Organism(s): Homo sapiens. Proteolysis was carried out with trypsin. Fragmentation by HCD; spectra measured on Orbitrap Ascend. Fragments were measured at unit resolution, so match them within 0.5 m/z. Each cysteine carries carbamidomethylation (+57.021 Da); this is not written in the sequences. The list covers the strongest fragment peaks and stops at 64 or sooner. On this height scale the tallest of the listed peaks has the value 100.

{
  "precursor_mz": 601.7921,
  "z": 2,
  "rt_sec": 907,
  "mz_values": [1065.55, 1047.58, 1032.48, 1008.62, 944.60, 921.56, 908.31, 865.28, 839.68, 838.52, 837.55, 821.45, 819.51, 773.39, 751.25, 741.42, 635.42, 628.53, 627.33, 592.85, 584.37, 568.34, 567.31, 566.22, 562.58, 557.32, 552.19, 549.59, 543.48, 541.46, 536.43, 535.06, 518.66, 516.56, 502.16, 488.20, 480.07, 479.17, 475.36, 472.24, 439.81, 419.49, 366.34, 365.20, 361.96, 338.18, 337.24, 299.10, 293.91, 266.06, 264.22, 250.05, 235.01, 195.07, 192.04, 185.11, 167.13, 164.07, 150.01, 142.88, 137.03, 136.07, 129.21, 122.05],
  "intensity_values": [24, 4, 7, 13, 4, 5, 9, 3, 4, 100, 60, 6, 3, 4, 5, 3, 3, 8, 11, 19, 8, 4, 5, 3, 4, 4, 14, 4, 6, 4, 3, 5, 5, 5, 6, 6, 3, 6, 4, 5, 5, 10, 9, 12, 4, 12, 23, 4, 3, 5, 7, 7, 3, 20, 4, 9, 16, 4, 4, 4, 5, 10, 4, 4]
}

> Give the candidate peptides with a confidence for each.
{"HGSGTQYVSTR[Label:13C(6)15N(4)]": "confident, 99%"}

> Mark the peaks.
136.07 -> imm(Y), 167.13 -> a(2) or y(1)-H2O, 185.11 -> y(1), 195.07 -> b(2), 264.22 -> b(3)-H2O, 472.24 -> y(4), 592.85 -> precursor-H2O 2+, 635.42 -> y(5), 921.56 -> y(8), 1008.62 -> y(9), 1047.58 -> y(10)-H2O, 1065.55 -> y(10)

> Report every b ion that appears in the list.
b2.

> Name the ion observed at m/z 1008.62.
m/z 1008.62 is identified as y(9), representing the last 9 residues (SGTQYVSTR), charge 1+.

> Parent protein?
Protein ARK2N (ARK2N, Q96B23), residues 359 to 369.

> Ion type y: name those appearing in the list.
y1, y4, y5, y8, y9 and y10.